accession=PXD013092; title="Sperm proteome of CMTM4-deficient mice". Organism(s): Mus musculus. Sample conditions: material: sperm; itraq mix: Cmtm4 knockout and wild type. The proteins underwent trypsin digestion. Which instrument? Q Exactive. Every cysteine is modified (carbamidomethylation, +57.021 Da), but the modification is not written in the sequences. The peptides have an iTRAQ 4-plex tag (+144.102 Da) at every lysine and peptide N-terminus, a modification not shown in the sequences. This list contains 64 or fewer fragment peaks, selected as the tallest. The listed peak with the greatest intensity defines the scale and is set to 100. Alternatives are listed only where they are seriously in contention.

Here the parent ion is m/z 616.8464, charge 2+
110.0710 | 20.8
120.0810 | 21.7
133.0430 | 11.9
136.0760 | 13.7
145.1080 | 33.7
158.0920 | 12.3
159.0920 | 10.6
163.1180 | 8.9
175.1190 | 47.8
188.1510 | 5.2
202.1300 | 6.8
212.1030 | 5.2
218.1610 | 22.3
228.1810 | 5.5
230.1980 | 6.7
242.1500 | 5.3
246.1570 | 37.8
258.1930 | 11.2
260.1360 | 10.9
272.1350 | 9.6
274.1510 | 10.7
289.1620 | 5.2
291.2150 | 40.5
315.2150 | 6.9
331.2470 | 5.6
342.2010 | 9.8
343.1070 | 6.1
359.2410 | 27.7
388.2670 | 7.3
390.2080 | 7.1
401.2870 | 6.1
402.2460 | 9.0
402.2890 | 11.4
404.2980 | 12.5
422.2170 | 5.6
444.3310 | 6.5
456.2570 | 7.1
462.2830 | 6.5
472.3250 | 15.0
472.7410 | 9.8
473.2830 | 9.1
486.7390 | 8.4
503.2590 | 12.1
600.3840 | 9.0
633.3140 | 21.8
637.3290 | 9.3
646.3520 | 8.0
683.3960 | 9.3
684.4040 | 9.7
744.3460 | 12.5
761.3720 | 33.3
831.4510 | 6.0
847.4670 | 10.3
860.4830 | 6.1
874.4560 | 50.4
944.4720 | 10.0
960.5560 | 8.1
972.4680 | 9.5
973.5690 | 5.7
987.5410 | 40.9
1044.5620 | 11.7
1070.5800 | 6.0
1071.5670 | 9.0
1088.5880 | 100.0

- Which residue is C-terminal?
  R, arginine.

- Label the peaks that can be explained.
  175.1190 -> y1 +R; 289.1620 -> y2 +N; 402.2460 -> y3 +L; 473.2830 -> y4 +A; 633.3140 -> y5 +C; 761.3720 -> y6 +Q; 874.4560 -> y7 +L; 987.5410 -> y8 +I; 246.1570 -> b1 +T; 359.2410 -> b2 +I; 472.3250 -> b3 +L; 600.3840 -> b4 +Q; 831.4510 -> b6 +CA; 158.0920 -> y1-NH3; 272.1350 -> y2-NH3; 456.2570 -> y4-NH3; 744.3460 -> y6-NH3; 218.1610 -> a1; 331.2470 -> a2; 444.3310 -> a3; 242.1500 -> internal-LQ; 133.0430 -> Imm-C(cam); 145.1080 -> cleaved tag

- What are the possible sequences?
  #1 TILQCALNR (confidence 0.90)
#2 DLTIAIESAR (confidence 0.05)
Another sequence also explains some of the peaks.